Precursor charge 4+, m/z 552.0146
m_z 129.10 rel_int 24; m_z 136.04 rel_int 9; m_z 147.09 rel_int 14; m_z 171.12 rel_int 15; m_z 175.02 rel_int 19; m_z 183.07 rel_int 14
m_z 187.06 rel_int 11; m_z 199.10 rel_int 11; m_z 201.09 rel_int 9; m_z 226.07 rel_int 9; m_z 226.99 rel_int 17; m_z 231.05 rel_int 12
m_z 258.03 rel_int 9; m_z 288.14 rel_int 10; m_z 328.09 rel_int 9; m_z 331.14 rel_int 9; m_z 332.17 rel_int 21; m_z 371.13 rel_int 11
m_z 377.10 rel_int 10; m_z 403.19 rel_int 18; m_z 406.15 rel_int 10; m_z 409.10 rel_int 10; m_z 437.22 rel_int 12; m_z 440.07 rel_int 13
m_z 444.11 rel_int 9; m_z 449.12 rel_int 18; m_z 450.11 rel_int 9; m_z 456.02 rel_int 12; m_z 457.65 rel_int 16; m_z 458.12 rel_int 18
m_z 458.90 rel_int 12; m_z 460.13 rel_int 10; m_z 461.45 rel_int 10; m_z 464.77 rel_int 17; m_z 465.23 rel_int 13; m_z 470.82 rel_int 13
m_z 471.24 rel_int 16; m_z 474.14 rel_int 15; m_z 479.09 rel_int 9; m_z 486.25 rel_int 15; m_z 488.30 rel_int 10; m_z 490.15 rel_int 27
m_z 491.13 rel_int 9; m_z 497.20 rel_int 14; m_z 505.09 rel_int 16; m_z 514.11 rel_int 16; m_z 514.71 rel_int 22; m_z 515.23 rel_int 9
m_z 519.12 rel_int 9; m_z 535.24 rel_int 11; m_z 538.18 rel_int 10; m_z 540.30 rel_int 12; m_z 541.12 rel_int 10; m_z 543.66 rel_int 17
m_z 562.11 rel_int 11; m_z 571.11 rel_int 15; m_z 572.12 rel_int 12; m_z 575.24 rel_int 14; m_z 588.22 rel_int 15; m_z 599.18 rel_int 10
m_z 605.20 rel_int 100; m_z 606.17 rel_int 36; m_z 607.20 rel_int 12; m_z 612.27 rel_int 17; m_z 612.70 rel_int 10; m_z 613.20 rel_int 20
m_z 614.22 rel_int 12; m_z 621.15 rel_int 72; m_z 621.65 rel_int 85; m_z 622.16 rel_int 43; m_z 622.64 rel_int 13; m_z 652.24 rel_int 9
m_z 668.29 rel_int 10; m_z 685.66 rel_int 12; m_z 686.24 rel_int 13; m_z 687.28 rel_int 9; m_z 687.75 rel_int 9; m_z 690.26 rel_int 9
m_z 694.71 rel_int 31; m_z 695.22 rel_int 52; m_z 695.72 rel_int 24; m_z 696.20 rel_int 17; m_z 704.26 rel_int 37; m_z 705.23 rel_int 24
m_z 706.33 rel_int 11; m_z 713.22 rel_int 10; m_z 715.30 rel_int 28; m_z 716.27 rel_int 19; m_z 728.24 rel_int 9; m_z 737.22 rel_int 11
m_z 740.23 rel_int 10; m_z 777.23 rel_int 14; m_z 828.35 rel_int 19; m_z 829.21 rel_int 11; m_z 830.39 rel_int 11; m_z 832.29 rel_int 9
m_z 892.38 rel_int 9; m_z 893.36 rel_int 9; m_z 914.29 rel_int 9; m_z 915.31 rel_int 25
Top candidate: KDTETSN(deam)HLVDM(ox)IVDSAGQK
Probability: 95%
Next best: none
Molecular formula: C90H149N25O37S | Theoretical neutral mass: 2204.0267 Da | Precursor error: +1.2 ppm | Share of listed intensity explained: 31% | Protein match: 6-phosphogluconate dehydrogenase, decarboxylating (Tery_1834, Q114I4) | Protein positions: 243-262 | Species: Trichodesmium erythraeum | Order not shown by the fragments: K1-E4, S6-N7, L9-V10, G18-Q19
Assignments:
- y(6), 605.20
- b(11)^2+, 621.65
- b(12)^2+, 695.22
- y(7), 704.26
- y(6) iso1, 606.17
- y(5), 490.15
- y(3), 332.17
- y(4), 403.19
- b(2)-NH3, 226.99
- b(4), 474.14
- y(6)-NH3, 588.22
- b(5), 575.24
- y(1), 147.09
- b(7), 777.23
- y(10)^2+, 540.30
- y(2)-NH3, 258.03
- b(8), 914.29
- b(2)-H2O, 226.07
- y(5) iso1, 491.13
- b(3)-NH3, 328.09

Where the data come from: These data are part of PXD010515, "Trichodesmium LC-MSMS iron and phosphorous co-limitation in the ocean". Material from Trichodesmium erythraeum IMS101 was analysed. Proteolytic enzyme: trypsin. Data acquired on Orbitrap Fusion. Fragments were measured at unit resolution, so match them within 0.5 m/z.